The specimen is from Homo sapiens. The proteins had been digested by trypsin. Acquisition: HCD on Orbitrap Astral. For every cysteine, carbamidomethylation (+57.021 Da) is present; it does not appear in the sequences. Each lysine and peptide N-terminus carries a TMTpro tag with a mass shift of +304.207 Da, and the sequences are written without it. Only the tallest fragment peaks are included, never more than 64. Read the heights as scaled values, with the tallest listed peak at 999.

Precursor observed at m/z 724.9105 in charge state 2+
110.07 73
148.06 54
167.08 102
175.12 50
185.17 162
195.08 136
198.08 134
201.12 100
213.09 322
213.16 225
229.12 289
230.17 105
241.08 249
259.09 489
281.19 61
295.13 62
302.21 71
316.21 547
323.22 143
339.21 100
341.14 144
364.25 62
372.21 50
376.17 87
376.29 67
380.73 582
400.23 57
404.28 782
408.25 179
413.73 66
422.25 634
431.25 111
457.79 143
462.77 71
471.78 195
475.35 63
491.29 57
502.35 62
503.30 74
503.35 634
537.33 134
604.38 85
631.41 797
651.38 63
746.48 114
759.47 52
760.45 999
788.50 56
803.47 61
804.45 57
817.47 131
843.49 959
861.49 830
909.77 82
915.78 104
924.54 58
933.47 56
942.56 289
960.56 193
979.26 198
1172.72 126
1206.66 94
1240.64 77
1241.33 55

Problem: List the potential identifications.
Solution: VVQETVLVEE
Est. probability: 0.99

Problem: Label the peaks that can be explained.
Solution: 148.06 [y1] | 185.17 [internal VL-CO] | 201.12 [internal TV] | 213.16 [internal VL] | 229.12 [internal VE] | 259.09 [y2-H2O] | 376.17 [y3] | 376.29 [a1] | 404.28 [b1] | 475.35 [a2] | 503.35 [b2] | 631.41 [b3] | 760.45 [b4] | 843.49 [b5-H2O] | 861.49 [b5] | 942.56 [b6-H2O] | 960.56 [b6] | 1172.72 [b8]

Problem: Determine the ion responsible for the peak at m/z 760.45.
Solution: At m/z 760.45: b4, corresponding to the first 4 residues (VVQE), charge 1+.